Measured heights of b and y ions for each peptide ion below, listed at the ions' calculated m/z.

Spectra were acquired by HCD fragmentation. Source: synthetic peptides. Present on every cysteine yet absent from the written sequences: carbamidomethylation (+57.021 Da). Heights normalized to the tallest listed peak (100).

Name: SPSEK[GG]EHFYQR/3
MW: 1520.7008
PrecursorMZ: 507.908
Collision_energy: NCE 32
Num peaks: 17
175.119 11 y1
185.092 21 b2
303.178 6 y2
375.688 7 y5(2+)
440.209 2 y6(2+)
466.241 24 y3
528.741 2 b8(2+)
561.278 23 y7(2+)
613.309 36 y4
625.799 17 y8(2+)
643.305 2 b5
669.315 100 y9(2+)
674.302 9 b10(2+)
717.842 18 y10(2+)
750.368 21 y5
879.411 17 y6
1121.549 2 y7

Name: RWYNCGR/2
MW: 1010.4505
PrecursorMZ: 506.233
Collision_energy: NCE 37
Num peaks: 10
175.119 45 y1
232.140 12 y2
310.651 3 b4(2+)
343.188 16 b2
392.171 10 y3
620.294 39 b4
669.277 73 y5
780.325 9 b5
837.346 19 b6
855.357 100 y6

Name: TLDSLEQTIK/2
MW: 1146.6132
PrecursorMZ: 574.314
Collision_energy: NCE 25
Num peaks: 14
147.113 3 y1
215.139 33 b2
260.197 2 y2
330.166 11 b3
361.245 2 y3
417.198 2 b4
489.303 3 y4
523.790 3 y9(2+)
530.282 2 b5
618.346 10 y5
731.430 7 y6
818.462 17 y7
933.489 100 y8
1046.573 2 y9

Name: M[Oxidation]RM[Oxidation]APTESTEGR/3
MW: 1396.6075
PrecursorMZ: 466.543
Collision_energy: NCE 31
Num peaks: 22
175.119 11 y1
181.095 8 y3(2+)
226.093 22 b3(2+)
231.619 4 y4(2+)
232.140 27 y2
261.612 14 b4(2+)
304.144 4 b2
310.138 15 b5(2+)
360.662 12 b6(2+)
361.183 27 y3
425.183 5 b7(2+)
438.707 10 y8(2+)
451.179 15 b3
462.231 38 y4
468.699 3 b8(2+)
522.216 79 b4
549.263 100 y5
678.305 51 y6
720.317 12 b6
779.353 23 y7
849.359 4 b7
876.406 5 y8

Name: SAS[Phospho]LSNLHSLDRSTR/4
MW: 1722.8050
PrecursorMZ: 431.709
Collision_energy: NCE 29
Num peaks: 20
159.076 32 b2
175.119 11 y1
260.154 17 y4(2+)
317.667 4 y5(2+)
324.505 12 y8(3+)
326.075 3 b3
362.200 4 y9(3+)
363.199 6 y3
374.209 7 y6(2+)
400.214 11 y10(3+)
417.725 76 y7(2+)
429.225 37 y11(3+)
466.920 13 y12(3+)
486.254 95 y8(2+)
519.300 10 y4
542.797 43 y9(2+)
599.818 50 y10(2+)
634.327 16 y5
643.334 100 y11(2+)
699.876 6 y12(2+)

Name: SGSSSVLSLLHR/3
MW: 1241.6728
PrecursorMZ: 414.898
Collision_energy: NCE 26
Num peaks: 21
145.061 45 b2
175.119 16 y1
213.135 7 y3(2+)
232.093 9 b3
269.677 4 y4(2+)
312.178 27 y2
313.193 12 y5(2+)
319.125 3 b4
369.735 26 y6(2+)
419.269 11 y7(2+)
425.262 45 y3
462.785 14 y8(2+)
505.225 4 b6
506.301 22 y9(2+)
538.346 33 y4
549.817 25 y10(2+)
578.328 13 y11(2+)
625.378 100 y5
738.462 71 y6
837.531 10 y7
924.562 8 y8

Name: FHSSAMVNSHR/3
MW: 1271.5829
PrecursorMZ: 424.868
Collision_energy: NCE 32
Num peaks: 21
156.593 2 y2(2+)
175.119 31 y1
200.109 5 y3(2+)
285.135 47 b2
306.664 5 y5(2+)
312.178 14 y2
372.167 7 b3
399.210 36 y3
407.703 1 y7(2+)
451.219 3 y8(2+)
459.199 3 b4
494.735 3 y9(2+)
513.253 100 y4
530.236 33 b5
612.321 38 y5
661.276 30 b6
743.362 13 y6
760.345 4 b7
814.399 5 y7
901.431 2 y8
988.463 2 y9

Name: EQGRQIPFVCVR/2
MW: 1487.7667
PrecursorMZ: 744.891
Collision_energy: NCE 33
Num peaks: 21
175.119 46 y1
258.108 7 b2
274.187 8 y2
405.217 5 b7(2+)
434.218 11 y3
471.231 21 b4
478.751 2 b8(2+)
528.285 2 b9(2+)
533.286 6 y4
587.829 2 y9(2+)
599.290 9 b5
608.301 2 b10(2+)
616.340 5 y10(2+)
680.355 63 y5
712.374 23 b6
777.408 100 y6
890.492 18 y7
956.495 11 b8
1018.550 21 y8
1055.563 15 b9
1314.662 5 b11

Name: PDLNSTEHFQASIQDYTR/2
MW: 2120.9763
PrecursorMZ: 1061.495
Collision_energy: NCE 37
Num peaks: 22
175.119 38 y1
213.087 77 b2
276.167 7 y2
326.171 32 b3
439.230 82 y3
440.214 25 b4
527.246 8 b5
554.257 21 y4
682.315 27 y5
683.331 17 y11(2+)
795.400 10 y6
882.432 37 y7
894.395 20 b8
953.469 47 y8
955.456 6 y16(2+)
1081.527 60 y9
1228.596 100 y10
1240.559 6 b11
1365.655 61 y11
1494.697 32 y12
1595.745 8 y13
1682.777 17 y14